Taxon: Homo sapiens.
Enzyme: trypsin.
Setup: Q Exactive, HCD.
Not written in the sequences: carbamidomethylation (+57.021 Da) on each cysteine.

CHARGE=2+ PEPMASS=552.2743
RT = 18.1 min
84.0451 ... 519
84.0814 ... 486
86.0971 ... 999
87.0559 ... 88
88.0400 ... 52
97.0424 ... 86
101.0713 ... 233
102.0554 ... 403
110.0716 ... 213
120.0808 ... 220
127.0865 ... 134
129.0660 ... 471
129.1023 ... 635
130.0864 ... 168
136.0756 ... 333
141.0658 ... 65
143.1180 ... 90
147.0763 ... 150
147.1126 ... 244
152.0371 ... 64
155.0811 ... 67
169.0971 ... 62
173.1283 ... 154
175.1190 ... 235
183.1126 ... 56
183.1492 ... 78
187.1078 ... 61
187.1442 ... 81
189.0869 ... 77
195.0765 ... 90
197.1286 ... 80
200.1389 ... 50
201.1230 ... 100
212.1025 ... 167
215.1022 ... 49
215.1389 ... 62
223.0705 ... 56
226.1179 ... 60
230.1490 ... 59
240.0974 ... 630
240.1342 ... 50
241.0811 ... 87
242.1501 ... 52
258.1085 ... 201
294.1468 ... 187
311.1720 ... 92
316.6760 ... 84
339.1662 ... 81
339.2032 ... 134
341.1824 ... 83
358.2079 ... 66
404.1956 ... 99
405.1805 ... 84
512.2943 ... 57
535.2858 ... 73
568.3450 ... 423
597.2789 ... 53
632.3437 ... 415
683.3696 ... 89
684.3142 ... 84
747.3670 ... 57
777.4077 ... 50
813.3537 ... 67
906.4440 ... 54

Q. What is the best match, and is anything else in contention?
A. EQVDPLQM[Oxidation]K
How sure: 0.99

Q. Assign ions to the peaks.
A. E-H2O immonium = 84.0451; K-NH3 immonium = 84.0814; L/I immonium = 86.0971; D immonium = 88.0400; Q immonium = 101.0713; a1 = 102.0554; y1-H2O = 129.1023; y1-NH3 = 130.0864; y1 = 147.1126; y2-CH4SO = 230.1490; b2-H2O = 240.0974; b2-NH3 = 241.0811; b2 = 258.1085; y2 = 294.1468; y5(2+) = 316.6760; b3-H2O = 339.1662; int. PLQ = 339.2032; y3-CH4SO = 358.2079; y3-H2O = 404.1956; y3-NH3 = 405.1805; y4 = 535.2858; y5-CH4SO = 568.3450; y5 = 632.3437; y6-CH4SO = 683.3696; y6 = 747.3670

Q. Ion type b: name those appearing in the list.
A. b2.